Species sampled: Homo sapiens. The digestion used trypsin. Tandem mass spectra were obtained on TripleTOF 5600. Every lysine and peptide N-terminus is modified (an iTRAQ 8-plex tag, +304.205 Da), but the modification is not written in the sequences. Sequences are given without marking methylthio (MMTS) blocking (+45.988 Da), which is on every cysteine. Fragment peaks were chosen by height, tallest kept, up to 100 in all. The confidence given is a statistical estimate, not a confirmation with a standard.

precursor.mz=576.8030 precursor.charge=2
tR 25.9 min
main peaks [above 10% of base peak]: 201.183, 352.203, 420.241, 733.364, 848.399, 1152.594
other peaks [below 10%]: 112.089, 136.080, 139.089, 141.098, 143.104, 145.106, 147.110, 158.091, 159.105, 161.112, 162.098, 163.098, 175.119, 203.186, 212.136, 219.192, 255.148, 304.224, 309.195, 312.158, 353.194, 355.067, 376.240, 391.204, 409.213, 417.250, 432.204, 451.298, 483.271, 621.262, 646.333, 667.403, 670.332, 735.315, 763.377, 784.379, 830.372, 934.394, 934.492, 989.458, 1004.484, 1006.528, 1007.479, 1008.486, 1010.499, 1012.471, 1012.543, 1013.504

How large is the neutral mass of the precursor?
(m/z − 1.00728) × 2 = 1151.591 Da.

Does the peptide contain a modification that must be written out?
Modifications to report: none.

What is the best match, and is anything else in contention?
DSYGGPPR
Match confidence: secure

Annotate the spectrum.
[(112.089, "imm(R-NH3)"), (158.091, "y(1)-NH3"), (175.119, "y(1)"), (255.148, "y(2)-NH3"), (352.203, "y(3)-NH3"), (420.241, "b(1)"), (483.271, "y(5)"), (646.333, "y(6)"), (670.332, "b(3)"), (733.364, "y(7)"), (784.379, "b(5)"), (1152.594, "prec")]

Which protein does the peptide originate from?
RNA-binding motif protein, X chromosome (RBMX, P38159), residues 188 to 195; it is shared, with other genes numbering 1.